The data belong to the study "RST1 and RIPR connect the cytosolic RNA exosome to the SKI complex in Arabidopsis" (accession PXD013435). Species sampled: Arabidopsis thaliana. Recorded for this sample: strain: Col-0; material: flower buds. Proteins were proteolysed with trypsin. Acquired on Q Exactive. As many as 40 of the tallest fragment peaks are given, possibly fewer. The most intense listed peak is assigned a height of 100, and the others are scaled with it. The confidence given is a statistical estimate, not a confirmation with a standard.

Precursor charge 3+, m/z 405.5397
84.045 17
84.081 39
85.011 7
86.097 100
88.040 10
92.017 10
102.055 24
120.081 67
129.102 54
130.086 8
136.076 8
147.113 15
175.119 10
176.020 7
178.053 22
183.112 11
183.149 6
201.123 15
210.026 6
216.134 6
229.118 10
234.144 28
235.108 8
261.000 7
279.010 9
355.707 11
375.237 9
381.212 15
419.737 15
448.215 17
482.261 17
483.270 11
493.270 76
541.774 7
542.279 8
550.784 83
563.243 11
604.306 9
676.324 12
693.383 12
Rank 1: KVFNDETFSK [firm, 99%]
Modifications: none | Calculated mass: 1213.5979 Da | Share of listed intensity explained: 39% | Cleavages seen: 6 of 9 | Species: Arabidopsis thaliana | Neutral mass: 1213.597 Da | Residues whose order the peaks leave open: K1-F3, N4-D5
Peaks accounted for:
- imm. E-H2O, 84.045
- imm. K-NH3, 84.081
- imm. D, 88.040
- imm. E, 102.055
- imm. F, 120.081
- y1-H2O, 129.102
- y1-NH3, 130.086
- y1, 147.113
- y2-H2O, 216.134
- y2, 234.144
- b3, 375.237
- y3, 381.212
- y4, 482.261
- b5, 604.306